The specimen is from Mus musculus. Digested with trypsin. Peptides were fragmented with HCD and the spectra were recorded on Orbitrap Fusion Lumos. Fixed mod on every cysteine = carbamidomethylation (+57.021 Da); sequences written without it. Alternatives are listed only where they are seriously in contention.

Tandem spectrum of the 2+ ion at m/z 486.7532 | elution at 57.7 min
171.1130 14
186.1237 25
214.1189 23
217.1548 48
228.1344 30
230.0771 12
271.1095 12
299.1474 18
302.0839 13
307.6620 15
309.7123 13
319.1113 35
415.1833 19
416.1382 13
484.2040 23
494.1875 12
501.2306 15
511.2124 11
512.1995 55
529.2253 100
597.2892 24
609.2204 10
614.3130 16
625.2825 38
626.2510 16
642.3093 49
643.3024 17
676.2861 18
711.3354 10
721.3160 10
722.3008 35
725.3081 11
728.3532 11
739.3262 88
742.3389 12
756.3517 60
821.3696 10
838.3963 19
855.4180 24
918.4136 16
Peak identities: 217.1548 (y2 +VV), 171.1130 (b2 +LG), 415.1833 (b4 +ED), 529.2253 (b5 +N), 642.3093 (b6 +I), 756.3517 (b7 +N), 855.4180 (b8 +V), 511.2124 (b5-H2O), 512.1995 (b5-NH3), 625.2825 (b6-NH3), 739.3262 (b7-NH3), 838.3963 (b8-NH3), 501.2306 (a5), 614.3130 (a6), 728.3532 (a7), 186.1237 (int. NV-CO), 214.1189 (int. NV), 228.1344 (int. NI), 230.0771 (int. DN), 416.1382 (int. GEDN)
Sequence: LGEDNINVV (99%)
Modifications: none
Formula: C41H69N11O16
Mass error: -0.5 ppm
Intensity explained: 67%
Precursor neutral mass: 971.492 Da